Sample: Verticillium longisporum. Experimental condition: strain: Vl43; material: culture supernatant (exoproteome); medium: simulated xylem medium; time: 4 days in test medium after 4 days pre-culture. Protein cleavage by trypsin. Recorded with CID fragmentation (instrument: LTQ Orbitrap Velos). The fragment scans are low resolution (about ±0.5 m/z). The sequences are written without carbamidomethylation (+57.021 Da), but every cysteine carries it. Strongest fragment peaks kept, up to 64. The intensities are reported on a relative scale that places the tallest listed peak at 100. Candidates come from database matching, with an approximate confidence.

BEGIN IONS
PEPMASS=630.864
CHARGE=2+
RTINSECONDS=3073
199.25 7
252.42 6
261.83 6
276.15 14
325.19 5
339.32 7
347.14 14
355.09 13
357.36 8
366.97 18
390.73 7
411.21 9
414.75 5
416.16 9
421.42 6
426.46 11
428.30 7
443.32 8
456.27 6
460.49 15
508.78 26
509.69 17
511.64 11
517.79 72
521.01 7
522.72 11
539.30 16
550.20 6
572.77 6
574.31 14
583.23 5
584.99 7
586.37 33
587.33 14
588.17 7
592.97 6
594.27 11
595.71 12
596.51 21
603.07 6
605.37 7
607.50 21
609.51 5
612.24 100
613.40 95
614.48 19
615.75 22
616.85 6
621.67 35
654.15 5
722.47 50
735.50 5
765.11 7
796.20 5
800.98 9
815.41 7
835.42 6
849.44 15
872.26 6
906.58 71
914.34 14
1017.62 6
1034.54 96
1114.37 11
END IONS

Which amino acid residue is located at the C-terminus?
K = lysine.

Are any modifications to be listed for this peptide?
No.

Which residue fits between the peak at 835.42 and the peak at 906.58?
The match is alanine (A): gap 71.16, residue mass 71.04.

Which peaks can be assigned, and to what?
y2 = 276.15, y3 = 347.14, y4 = 460.49, y5 = 607.50, y6 = 722.47, y7 = 835.42, y8 = 906.58, y9 = 1034.54, y9(2+) = 517.79, y10(2+) = 574.31, b3 = 355.09, b4 = 426.46, b5 = 539.30, b8 = 914.34, b10 = 1114.37, y4-NH3 = 443.32, y9-NH3 = 1017.62, y9-H2O(2+) = 508.78, a2 = 199.25, parent-H2O(2+) = 621.67

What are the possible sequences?
IIQALDFIAEK
P(correct): 0.99
Also possible: -

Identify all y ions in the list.
y2, y3, y4, y5, y6, y7, y8, y9 and y10.

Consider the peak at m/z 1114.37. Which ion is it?
You are looking at b10 at m/z 1114.37, which corresponds to the first 10 residues (IIQALDFIAE), charge 1+.